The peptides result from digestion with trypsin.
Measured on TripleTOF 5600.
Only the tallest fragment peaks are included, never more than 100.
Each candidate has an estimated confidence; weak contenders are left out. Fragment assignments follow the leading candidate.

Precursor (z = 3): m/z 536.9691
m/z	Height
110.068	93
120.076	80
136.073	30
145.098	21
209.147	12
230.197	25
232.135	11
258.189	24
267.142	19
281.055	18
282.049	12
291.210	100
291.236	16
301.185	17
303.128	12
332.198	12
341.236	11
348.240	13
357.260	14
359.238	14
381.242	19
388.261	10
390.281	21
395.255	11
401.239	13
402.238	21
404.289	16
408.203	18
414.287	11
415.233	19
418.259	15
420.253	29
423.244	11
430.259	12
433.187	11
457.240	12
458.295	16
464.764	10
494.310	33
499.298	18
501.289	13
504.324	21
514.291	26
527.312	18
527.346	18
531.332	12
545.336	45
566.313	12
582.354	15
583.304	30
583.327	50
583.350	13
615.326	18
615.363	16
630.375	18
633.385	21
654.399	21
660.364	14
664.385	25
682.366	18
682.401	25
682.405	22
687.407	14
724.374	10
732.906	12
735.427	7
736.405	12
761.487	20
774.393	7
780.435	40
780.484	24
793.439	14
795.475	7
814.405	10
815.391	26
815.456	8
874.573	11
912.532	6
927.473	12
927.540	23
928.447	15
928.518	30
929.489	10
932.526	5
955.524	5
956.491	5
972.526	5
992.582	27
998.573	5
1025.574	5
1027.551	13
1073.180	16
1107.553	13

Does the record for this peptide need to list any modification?
Yes. What should be reported: an iTRAQ 4-plex tag on the N-terminus and an iTRAQ 4-plex tag on K11.

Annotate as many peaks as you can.
291.21,y1 +K[+144.1021]
390.28,y2 +V
504.32,y3 +N
780.44,y5 +FE
258.19,b1 +[+144.1021]-L
359.24,b2 +T
545.34,b4 +VS
682.40,b5 +H
415.23,b6++ +F
615.36,y4-H2O
341.24,b2-H2O
664.39,b5-H2O
230.20,a1
654.40,a5
110.07,immonium H

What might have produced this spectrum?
{"[+144.1021]-LTVSHFFENVK[+144.1021]": "99%"}

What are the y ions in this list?
y1, y2, y3 and y5.